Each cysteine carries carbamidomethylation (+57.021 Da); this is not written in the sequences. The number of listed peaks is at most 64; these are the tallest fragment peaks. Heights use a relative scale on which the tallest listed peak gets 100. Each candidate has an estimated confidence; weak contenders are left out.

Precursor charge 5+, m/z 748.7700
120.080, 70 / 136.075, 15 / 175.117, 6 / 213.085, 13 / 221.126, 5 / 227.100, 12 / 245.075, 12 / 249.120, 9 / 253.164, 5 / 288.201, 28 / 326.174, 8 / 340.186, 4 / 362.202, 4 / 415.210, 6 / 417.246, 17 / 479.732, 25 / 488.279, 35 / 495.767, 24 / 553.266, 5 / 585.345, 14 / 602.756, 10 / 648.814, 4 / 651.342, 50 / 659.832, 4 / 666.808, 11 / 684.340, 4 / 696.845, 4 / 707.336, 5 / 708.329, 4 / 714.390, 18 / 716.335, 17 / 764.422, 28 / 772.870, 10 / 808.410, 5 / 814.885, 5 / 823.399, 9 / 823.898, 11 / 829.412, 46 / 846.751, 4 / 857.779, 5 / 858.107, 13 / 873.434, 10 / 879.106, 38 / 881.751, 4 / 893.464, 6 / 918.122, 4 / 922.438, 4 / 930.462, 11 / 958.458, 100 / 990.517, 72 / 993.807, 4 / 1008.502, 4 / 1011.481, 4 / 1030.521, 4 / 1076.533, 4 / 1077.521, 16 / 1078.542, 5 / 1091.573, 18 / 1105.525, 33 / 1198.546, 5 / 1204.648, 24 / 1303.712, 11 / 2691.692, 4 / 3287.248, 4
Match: LRFPAEDEFPDLSAHNNHM[+15.9949]AKVLTPELYAELR
Probability: 99%
Other possibilities: n/a
Formula: C167H255N45O51S
Monoisotopic mass: 3738.8464 Da
Matched intensity: 81%
Neutral mass: 3738.814 Da
Peaks accounted for:
- 120.080: Imm-F
- 136.075: Imm-Y
- 175.117: y1
- 213.085: int PD
- 227.100: int PE
- 245.075: int ED
- 253.164: b2-NH3
- 288.201: y2
- 326.174: y5^2
- 340.186: int PEL
- 415.210: b7^2
- 417.246: y3
- 479.732: b8^2
- 488.279: y4
- 495.767: y8^2
- 553.266: b9^2
- 585.345: b5
- 651.342: y5
- 707.336: b12-NH3^2
- 714.390: b6
- 764.422: y6
- 808.410: y21^3
- 829.412: b7
- 846.751: y22^3
- 879.106: y23^3
- 893.464: y7
- 930.462: a8
- 958.458: b8
- 990.517: y8
- 1076.533: y18^2
- 1077.521: a9
- 1091.573: y9
- 1105.525: b9
- 1204.648: y10
- 1303.712: y11

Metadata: The sample was obtained from Homo sapiens. Enzyme: trypsin. The experiment used HCD for fragmentation.